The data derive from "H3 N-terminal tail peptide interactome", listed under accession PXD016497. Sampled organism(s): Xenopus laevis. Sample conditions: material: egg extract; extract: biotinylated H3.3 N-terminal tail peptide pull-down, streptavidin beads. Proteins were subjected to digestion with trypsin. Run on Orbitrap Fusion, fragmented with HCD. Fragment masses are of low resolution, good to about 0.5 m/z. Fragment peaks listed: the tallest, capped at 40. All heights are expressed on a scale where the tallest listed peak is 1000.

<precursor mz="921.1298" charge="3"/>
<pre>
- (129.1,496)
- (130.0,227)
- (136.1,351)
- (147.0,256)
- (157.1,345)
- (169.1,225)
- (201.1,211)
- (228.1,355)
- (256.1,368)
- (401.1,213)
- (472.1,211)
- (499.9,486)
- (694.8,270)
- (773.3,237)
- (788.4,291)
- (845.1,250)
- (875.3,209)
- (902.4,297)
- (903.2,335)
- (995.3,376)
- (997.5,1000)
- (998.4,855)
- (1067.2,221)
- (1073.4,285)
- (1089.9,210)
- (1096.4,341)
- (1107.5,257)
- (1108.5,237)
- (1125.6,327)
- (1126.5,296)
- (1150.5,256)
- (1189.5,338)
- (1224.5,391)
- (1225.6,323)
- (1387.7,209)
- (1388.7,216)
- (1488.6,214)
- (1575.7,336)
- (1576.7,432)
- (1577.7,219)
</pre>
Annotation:
147.0: y1 +K
997.5: y9
1125.6: y10 +Q
1224.5: y11 +V
1387.7: y12 +Y
694.8: y12^2
1488.6: y13 +T
1575.7: y14 +S
788.4: y14^2
845.1: y15^2 +I
902.4: y16^2 +N
995.3: y18^2 +SV
1096.4: y20^2 +SD
1189.5: y22^2 +DA
157.1: b2 +VG
256.1: b3 +V
773.3: b8
1073.4: b11 +SVN
1150.5: b22^2
1107.5: y10-H2O
228.1: a3
129.1: a2 or y1-H2O
136.1: immonium Y
1225.6: y11 M+1
1388.7: y12 M+1
Peptide candidates:
1) VGVEDASDSVNISTYVQPHTTVAMLK (99%)
Modified residues: none; Molecular formula: C119H193N31O42S; Calculated mass: 2760.3640 Da; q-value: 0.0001; Measured neutral mass: 2760.368 Da